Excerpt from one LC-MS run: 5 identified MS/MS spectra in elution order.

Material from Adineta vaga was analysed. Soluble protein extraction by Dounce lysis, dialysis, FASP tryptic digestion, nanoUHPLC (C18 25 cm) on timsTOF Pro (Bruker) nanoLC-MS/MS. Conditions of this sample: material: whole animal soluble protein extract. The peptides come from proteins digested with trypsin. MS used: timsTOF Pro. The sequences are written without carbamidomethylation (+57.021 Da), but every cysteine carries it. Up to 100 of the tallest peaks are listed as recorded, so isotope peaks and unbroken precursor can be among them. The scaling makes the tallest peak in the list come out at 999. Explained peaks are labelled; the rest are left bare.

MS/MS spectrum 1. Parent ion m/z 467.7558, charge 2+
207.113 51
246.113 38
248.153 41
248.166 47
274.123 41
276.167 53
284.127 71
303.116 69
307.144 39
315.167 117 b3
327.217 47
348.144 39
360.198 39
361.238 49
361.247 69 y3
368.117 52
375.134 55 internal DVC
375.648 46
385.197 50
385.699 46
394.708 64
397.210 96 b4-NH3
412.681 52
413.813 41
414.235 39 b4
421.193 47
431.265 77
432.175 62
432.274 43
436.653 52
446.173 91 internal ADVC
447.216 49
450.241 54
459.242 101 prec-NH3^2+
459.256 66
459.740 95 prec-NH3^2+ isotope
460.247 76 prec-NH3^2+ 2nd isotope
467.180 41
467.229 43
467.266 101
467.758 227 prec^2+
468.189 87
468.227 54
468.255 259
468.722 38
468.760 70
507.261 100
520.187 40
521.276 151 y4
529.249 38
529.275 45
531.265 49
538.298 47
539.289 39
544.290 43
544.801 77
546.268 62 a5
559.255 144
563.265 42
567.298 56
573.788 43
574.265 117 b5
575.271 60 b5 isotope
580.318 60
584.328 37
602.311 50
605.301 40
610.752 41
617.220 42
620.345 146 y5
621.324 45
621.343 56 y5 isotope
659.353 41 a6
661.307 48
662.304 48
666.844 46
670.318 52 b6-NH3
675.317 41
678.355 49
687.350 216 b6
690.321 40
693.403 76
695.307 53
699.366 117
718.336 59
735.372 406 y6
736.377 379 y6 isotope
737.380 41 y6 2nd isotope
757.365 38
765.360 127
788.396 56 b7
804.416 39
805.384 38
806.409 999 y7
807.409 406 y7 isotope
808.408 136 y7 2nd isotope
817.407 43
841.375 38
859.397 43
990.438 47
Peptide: KADVCLTK, probability 0.99

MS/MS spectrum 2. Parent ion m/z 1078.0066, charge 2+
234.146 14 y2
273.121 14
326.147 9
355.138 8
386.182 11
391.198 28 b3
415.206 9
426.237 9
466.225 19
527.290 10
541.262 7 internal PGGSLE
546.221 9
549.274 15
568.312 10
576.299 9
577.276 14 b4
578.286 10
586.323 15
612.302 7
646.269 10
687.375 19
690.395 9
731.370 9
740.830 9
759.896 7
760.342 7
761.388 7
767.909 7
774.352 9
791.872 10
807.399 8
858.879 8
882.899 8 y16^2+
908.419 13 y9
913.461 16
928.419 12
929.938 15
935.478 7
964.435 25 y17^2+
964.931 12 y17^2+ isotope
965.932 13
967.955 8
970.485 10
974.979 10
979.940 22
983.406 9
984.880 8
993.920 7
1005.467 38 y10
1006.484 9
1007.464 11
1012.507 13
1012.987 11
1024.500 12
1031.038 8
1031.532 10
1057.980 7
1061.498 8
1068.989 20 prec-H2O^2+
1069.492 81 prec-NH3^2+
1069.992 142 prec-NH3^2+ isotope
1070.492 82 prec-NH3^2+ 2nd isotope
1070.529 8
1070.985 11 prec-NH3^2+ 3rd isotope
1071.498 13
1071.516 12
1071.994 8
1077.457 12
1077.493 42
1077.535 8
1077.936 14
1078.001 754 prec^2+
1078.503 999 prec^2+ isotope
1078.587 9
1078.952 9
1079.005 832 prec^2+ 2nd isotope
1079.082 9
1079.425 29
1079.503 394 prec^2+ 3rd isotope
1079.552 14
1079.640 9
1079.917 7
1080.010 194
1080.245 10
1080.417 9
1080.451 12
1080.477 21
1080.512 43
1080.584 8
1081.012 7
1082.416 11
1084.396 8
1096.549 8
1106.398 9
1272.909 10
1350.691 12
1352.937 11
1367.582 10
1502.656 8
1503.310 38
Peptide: QVYWIDCGKPGGSLEACSK, probability 0.99

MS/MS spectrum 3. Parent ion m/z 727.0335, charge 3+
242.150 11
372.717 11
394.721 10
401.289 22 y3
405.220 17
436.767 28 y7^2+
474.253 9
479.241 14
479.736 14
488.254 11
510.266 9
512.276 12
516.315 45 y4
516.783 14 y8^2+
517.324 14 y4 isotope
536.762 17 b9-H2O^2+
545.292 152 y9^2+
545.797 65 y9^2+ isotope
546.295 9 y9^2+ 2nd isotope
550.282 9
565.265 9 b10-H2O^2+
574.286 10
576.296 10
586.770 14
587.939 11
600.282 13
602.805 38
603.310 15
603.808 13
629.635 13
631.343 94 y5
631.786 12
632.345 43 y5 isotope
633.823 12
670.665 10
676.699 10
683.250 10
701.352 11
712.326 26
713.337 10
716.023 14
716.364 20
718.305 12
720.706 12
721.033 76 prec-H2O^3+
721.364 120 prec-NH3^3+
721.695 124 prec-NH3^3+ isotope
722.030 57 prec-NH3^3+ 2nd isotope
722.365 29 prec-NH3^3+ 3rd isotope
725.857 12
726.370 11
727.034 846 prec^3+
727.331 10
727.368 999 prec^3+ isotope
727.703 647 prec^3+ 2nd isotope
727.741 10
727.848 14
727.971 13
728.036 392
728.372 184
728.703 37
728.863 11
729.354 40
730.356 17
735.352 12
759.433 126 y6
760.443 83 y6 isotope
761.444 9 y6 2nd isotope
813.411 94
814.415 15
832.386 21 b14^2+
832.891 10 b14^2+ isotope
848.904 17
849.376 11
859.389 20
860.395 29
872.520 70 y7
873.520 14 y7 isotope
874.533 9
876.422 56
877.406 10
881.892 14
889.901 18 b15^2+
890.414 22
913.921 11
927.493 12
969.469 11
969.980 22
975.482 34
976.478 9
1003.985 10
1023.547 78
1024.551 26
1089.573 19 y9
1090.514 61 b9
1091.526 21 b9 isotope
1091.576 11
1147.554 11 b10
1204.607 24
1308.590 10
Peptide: NISRDEFVEGCLKDDILR, probability 0.90

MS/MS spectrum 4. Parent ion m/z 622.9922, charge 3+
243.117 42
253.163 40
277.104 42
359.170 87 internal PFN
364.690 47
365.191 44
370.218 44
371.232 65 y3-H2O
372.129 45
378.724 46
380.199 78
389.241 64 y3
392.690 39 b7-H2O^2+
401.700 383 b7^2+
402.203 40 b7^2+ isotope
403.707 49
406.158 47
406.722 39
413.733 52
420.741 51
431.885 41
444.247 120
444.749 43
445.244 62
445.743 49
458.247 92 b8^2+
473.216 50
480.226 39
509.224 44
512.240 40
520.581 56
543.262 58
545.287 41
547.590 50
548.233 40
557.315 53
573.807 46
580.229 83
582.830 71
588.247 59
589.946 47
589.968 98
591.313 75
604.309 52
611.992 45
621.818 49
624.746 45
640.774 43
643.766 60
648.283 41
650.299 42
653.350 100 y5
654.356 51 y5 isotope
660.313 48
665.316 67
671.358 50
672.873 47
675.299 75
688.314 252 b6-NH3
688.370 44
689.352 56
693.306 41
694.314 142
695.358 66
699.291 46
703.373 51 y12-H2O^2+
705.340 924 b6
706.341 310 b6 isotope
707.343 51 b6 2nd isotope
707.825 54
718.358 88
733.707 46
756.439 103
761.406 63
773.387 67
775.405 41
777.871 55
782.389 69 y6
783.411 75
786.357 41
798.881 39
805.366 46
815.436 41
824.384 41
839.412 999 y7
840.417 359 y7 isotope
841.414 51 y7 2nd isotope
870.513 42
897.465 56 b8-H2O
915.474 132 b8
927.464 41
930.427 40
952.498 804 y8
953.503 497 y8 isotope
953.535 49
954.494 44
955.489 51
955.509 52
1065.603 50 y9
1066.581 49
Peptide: MSKPFNPLLGETYELK, probability 0.90

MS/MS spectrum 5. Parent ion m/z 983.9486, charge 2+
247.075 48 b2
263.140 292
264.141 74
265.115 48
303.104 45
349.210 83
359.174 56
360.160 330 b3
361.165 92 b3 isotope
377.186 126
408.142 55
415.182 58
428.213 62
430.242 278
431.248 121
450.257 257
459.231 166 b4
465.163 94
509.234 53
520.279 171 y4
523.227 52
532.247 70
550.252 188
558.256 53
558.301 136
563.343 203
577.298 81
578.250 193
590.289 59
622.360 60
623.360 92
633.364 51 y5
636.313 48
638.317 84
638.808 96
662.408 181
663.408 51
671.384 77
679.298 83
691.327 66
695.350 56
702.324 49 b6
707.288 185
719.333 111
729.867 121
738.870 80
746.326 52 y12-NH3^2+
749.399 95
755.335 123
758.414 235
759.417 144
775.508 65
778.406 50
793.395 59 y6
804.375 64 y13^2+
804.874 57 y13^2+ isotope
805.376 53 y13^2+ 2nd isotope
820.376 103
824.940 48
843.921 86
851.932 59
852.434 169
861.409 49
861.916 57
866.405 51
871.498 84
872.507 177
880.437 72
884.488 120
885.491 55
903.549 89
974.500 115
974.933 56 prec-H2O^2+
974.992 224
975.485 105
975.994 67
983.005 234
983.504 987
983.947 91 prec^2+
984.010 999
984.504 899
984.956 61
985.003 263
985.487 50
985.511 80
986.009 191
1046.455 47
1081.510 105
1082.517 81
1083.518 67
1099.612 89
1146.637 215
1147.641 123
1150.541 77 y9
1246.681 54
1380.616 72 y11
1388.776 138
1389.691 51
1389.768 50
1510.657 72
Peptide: DMIVQDDDLECIMIEK, probability 0.90
Probable second peptide in the scan: YEDGIEINEQIVITTTK (2+, m/z 983.51): y3 at 349.21, b3 at 408.14, y4 at 450.26, b4 at 465.16, y5 at 563.34, b5 at 578.25, y6 at 662.41, b6 at 707.29, b7 at 820.38, y8 at 903.55, y10 at 1146.64, y12 at 1388.78